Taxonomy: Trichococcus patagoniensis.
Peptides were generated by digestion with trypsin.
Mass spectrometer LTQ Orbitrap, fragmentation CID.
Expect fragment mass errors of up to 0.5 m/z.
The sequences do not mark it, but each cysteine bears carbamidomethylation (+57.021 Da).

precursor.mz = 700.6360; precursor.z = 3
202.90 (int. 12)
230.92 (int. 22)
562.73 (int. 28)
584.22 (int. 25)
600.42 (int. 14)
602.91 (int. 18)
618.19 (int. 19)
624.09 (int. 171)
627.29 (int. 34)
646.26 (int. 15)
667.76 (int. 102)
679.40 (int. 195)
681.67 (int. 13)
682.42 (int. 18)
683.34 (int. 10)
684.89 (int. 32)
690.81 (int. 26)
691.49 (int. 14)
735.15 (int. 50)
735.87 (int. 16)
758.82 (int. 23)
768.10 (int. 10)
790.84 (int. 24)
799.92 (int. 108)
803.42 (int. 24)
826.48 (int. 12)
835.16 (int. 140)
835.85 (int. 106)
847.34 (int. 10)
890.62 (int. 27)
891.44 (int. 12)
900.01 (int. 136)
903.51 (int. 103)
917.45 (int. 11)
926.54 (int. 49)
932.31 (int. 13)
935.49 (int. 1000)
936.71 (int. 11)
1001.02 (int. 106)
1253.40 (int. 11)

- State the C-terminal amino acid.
  Arginine [R].

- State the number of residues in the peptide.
  It has 17 residues.

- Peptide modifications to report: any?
  Modified: yes (oxidation on M16).

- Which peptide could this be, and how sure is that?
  {"VMAEAETDEKCHDYVM(ox)R": "99%"}

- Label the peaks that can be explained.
  230.92 (b2); 562.73 (y8²⁺); 584.22 (y4); 624.09 (y15³⁺ or b11-H2O²⁺); 627.29 (y9²⁺); 667.76 (y16³⁺); 684.89 (y10²⁺); 735.15 (y11²⁺); 758.82 (b13²⁺); 790.84 (y12-H2O²⁺); 799.92 (y12²⁺); 835.16 (y13²⁺); 847.34 (b8); 900.01 (y14²⁺); 926.54 (y15-H2O²⁺); 935.49 (y15²⁺); 1001.02 (y16²⁺)

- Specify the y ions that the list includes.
  y4, y8, y9, y10, y11, y12, y13, y14, y15 and y16.